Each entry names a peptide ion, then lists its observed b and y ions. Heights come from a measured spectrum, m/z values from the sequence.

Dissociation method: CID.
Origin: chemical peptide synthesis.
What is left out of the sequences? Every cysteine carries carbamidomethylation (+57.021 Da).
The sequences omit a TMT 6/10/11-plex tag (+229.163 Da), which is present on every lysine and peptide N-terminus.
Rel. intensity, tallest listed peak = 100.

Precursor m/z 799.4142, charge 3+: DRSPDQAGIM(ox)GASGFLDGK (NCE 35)
345.197	11	b1
400.709	79	b5^2+
433.297	79	y2
500.256	5	b7^2+
528.767	21	b8^2+
548.324	37	y3
585.309	32	b9^2+
658.827	26	b10^2+
661.408	37	y4
687.338	11	b11^2+
722.856	37	b12^2+
734.887	5	y13^2+
766.372	21	b13^2+
800.410	11	b5
808.477	11	y5
865.498	32	y6
868.417	16	b15^2+
924.959	16	b16^2+
952.530	37	y7
982.473	100	b17^2+
999.506	5	b7
1026.523	16	y18^2+
1056.527	5	b8
1080.589	21	y9
1169.611	11	b9
1227.624	5	y10
1596.825	11	y14

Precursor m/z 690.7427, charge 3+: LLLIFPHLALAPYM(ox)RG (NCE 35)
343.254	1	b1
456.338	2	b2
532.347	73	b7^2+
542.239	1	y4
569.422	5	b3
572.800	2	y10^2+
588.889	52	b8^2+
621.327	17	y11^2+
624.408	100	b9^2+
639.292	39	y5
680.950	29	b10^2+
682.506	22	b4
710.329	23	y6
716.468	42	b11^2+
823.413	21	y7
829.575	38	b5
864.487	2	y15^2+
894.450	32	y8
926.628	2	b6
1007.534	13	y9
1063.687	1	b7
1144.593	2	y10

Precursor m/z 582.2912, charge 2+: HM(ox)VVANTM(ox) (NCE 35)
166.053	4	y1
267.101	39	y2
356.704	8	b4^2+
367.229	7	b1
381.144	19	y3
392.223	11	b5^2+
449.244	31	b6^2+
452.181	31	y4
499.768	90	b7^2+
514.265	11	b2
551.249	88	y5
613.333	28	b3
650.318	3	y6
712.401	100	b4
783.438	85	b5
797.353	4	y7
897.481	67	b6
998.529	28	b7

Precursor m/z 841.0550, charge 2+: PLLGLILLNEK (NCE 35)
376.276	34	y1
423.268	1	y5^2+
440.307	42	b2
479.810	1	y6^2+
505.318	34	y2
536.352	3	y7^2+
553.391	55	b3
564.863	1	y8^2+
610.413	40	b4
619.361	38	y3
677.947	7	y10^2+
723.497	100	b5
732.445	49	y4
845.529	10	y5
949.665	42	b7
958.613	47	y6
1062.749	29	b8
1071.698	11	y7
1128.719	76	y8
1176.792	8	b9
1241.803	15	y9
1305.834	13	b10
1354.887	6	y10

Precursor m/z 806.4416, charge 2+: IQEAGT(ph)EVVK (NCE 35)
343.254	25	b1
376.276	56	y1
471.313	19	b2
475.344	37	y2
506.768	1	y7^2+
571.289	2	y8^2+
574.413	32	y3
600.355	38	b3
635.318	4	y9^2+
671.393	22	b4
703.455	100	y4
728.414	30	b5
884.469	5	y5
909.428	1	b6
941.491	20	y6
1012.528	22	y7
1038.471	4	b7
1137.539	22	b8
1236.607	28	b9
1269.629	2	y9

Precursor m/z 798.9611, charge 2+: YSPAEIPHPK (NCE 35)
376.276	8	y1
393.234	13	b1
473.328	100	y2
480.266	18	b2
559.332	3	y8^2+
562.801	2	b8^2+
577.318	1	b3
602.848	2	y9^2+
610.387	5	y3
611.327	1	b9^2+
648.355	5	b4
707.440	53	y4
777.398	50	b5
820.524	12	y5
890.482	59	b6
949.567	3	y6
987.535	3	b7
1020.604	3	y7
1117.657	23	y8
1124.594	48	b8
1204.689	13	y9

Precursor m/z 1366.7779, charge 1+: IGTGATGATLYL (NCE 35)
400.276	1	b2
501.323	5	b3
558.345	7	b4
629.382	14	b5
730.430	18	b6
787.451	17	b7
858.488	38	b8
959.536	53	b9
1024.531	5	y11
1072.620	72	b10
1235.683	100	b11